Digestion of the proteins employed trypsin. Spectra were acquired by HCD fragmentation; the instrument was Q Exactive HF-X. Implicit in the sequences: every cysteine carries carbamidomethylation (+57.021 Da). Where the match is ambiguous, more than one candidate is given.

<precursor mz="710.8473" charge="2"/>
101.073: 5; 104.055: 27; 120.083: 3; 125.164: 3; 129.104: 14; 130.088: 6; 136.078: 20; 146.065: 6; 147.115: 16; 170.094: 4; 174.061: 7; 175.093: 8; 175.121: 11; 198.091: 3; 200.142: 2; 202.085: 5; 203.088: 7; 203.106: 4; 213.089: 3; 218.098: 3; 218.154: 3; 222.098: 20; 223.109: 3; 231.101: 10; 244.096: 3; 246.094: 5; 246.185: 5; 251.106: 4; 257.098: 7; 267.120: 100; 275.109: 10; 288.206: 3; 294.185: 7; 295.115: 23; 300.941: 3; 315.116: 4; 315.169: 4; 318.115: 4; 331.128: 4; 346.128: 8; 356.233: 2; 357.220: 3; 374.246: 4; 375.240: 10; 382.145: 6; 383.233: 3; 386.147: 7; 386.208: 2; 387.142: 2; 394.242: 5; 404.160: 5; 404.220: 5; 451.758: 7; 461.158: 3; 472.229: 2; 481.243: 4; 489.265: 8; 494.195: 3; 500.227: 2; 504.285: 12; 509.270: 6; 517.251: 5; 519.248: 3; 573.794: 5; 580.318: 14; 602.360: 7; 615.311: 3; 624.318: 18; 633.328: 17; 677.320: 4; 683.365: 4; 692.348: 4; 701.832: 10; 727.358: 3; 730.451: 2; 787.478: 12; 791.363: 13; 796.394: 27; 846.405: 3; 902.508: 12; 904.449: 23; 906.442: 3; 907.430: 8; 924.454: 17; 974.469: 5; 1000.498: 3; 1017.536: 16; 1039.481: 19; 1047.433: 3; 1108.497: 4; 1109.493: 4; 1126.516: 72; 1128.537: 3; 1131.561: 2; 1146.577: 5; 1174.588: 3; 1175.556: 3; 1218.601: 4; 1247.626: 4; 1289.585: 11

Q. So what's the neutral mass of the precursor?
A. 1419.680 Da, the result of (m/z minus 1.00728) times 2.

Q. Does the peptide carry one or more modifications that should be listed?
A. Yes, record deamidation on N10.

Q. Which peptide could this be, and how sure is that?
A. MASNIINSAN(deam)GEAK [99%]

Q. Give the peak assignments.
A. 104.055 imm. M | 129.104 y1-H2O | 130.088 y1-NH3 | 147.115 y1 | 175.093 a2 | 200.142 y2-H2O | 203.088 b2 | 218.154 y2 | 244.096 AN(deam)G internal | 315.169 SNI internal | 331.128 SAN(deam)G internal | 386.208 y4-H2O | 387.142 b4-NH3 | 404.220 y4 | 500.227 b5-NH3 | 509.270 y10^2 | 517.251 b5 | 519.248 y5 | 677.320 y7 | 727.358 b7-NH3 | 791.363 y8 | 904.449 y9 | 1017.536 y10 | 1218.601 y12

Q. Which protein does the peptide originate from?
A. ATPase involved in DNA repair (MX635_02525, A0AAW8R6K5, Carnobacterium divergens), residues 363 to 376; number of other genes with the same peptide: 1.

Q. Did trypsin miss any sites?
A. Zero missed sites.

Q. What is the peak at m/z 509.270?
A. The ion at m/z 509.270 is y10^2, corresponding to the last 10 residues (IINSANGEAK), charge 2+.